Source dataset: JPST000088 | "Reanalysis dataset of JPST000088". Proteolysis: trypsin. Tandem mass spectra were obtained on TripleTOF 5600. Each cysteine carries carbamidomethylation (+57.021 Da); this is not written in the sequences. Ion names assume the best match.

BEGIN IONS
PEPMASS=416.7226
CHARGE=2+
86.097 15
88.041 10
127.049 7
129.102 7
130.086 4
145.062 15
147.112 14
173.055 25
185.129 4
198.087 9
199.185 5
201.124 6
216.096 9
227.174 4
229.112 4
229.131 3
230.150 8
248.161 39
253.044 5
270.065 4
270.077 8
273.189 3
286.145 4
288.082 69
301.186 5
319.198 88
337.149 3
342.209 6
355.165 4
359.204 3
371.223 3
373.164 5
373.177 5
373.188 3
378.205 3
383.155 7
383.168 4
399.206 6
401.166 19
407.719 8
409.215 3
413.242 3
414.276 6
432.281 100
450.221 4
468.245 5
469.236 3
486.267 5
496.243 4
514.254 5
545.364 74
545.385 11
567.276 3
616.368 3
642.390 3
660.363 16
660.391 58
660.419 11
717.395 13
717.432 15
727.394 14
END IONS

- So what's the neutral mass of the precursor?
  The calculation (m/z − 1.00728) × 2 returns 831.431 Da.

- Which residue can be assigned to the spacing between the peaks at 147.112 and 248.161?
  They sit 101.049 apart, and that matches threonine (T) (residue mass 101.048).

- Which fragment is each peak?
  y1 +K: 147.11
y2 +T: 248.16
y3 +A: 319.20
y4 +I: 432.28
y5 +L: 545.36
y5^2: 273.19
y6 +D: 660.39
y7^2 +G: 359.20
b2 +DG: 173.06
b3 +D: 288.08
b4 +L: 401.17
b5 +I: 514.25
y1-H2O: 129.10
y1-NH3: 130.09
y2-H2O: 230.15
y3-H2O: 301.19
y4-H2O: 414.28
y6-H2O: 642.39
b3-H2O: 270.08
b4-H2O: 383.16
b5-H2O: 496.24
b6-H2O: 567.28
a1: 88.04
a2: 145.06
prec-H2O^2: 407.72
internal IA: 185.13
internal LI: 227.17
internal DLIA: 413.24
imm(L/I): 86.10

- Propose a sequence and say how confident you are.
  DGDLIATK [99%]

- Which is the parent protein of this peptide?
  Calumenin (CALU, O43852), residues 166 to 173.

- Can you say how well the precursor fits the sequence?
  The calculated m/z equals 416.7242; accordingly, the error equals -3.8 ppm.

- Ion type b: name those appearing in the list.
  b2, b3, b4 and b5.